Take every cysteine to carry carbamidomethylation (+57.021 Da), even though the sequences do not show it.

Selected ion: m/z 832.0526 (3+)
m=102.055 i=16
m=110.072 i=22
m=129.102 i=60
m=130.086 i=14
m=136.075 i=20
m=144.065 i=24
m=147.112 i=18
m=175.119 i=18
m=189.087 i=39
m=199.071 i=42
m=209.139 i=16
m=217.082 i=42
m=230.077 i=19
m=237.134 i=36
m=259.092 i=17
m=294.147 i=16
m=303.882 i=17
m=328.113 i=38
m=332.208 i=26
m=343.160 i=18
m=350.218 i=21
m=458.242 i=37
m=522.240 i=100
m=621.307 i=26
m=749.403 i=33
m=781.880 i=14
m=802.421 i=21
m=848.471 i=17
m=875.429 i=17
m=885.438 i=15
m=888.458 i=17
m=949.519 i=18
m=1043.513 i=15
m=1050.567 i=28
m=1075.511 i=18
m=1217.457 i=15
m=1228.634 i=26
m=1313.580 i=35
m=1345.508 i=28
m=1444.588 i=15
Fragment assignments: 522.24 is y4; 129.10 is y1-H2O; 217.08 is b2; 199.07 is b2-H2O; 189.09 is a2; 328.11 is b3-H2O; 458.24 is y4-CH4SO; 237.13 is internal HV; 749.40 is y6; 1050.57 is y9; 1345.51 is b11; 621.31 is y5; 110.07 is Imm-H; 147.11 is y1; 343.16 is internal VDQ; 949.52 is y8; 848.47 is y7; 888.46 is y15++; 259.09 is internal EE; 102.06 is Imm-E; 294.15 is y2; 209.14 is internal HV-CO; 1217.46 is b10; 1444.59 is b12; 130.09 is y1-NH3
Leading candidate: DTEEEDFHVDQVTTVKVPMM(ox)K - 90%; DTEEEDFHVDQVTTVKVPM(ox)MK - 10%
Modified residues: oxidation on M20
Elemental formula: C106H168N26O39S2
Theoretical neutral mass: 2493.1403 Da
Error: -1.8 ppm
Intensity explained: 70%
Cleavages seen: 12 of 20
Source protein: Alpha-1-antitrypsin (SERPINA1, P01009)
Protein positions: 226-246
Protein's organism: Homo sapiens
Measured neutral mass: 2493.136 Da
Order taken from the database: D1-T2, E3-D6, F7-D10, P18-M19

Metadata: Organism(s): Homo sapiens. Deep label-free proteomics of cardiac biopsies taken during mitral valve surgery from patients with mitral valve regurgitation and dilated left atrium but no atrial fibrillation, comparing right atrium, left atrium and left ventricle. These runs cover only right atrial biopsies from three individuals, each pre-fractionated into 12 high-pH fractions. The sample: material: right atrium biopsy; clinical group: mitral valve regurgitation; fraction: 9. Digestion was done with trypsin. Mass spectrometer Q Exactive, fragmentation HCD.